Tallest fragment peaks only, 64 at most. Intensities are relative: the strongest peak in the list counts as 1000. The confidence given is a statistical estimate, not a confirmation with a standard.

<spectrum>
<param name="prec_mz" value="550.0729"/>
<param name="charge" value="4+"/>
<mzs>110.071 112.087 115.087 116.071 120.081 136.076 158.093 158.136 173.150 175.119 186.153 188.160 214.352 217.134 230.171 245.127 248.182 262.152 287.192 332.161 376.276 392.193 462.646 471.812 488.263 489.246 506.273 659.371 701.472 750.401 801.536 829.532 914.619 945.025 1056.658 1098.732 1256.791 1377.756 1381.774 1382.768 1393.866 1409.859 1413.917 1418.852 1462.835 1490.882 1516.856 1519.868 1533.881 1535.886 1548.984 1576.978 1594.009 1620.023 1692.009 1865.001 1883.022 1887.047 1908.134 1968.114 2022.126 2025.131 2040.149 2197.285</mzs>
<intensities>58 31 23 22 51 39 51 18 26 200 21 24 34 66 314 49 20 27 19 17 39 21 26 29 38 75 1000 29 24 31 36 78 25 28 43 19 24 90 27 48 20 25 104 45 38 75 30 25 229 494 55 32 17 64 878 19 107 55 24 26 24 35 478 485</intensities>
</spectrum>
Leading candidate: [TMT6plex]-GGK[TMT6plex]QLNK[TMT6plex]YDPFSR (0.99)
Molecular formula: C91[13C]12H164N23[15N]3O26
Error: +0.1 ppm
Explained intensity: 60%
Bond coverage: 10 of 12
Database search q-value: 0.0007
Taxon: Homo sapiens
Assignments:
112.087,immonium R-NH3
120.081,immonium F
136.076,immonium Y
158.093,y1-NH3+
175.119,y1+
230.171,cleaved tag
245.127,y2-NH3+
262.152,y2+
287.192,b1+
332.161,internal PFS
392.193,y3-NH3+
471.812,b5++
488.263,y4-H2O+
489.246,y4-NH3+
506.273,y4+
701.472,b3+
750.401,internal NK[TMT6plex]YD
801.536,a4+
829.532,b4+
1056.658,b6+
1413.917,b7+
1548.984,a8+
1576.978,b8+
1692.009,b9+
2197.285,p+

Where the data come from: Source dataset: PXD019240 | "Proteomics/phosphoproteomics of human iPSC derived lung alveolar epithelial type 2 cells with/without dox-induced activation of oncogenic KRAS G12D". organism=Homo sapiens. Sample details: strain: iPSC line with NKX2-1 GFP and SFTPC tdTomato reporters; material: iPSC-derived alveolar epithelial type 2 cells; genotype: doxycycline-inducible KRAS G12D in AAVS1; extract: whole proteome; tmt mix: doxycycline vs vehicle. For digestion, trypsin was used. What were the spectra measured on? Q Exactive HF-X. Processing: isotope clusters collapsed and converted to charge 1; other peaks left as measured.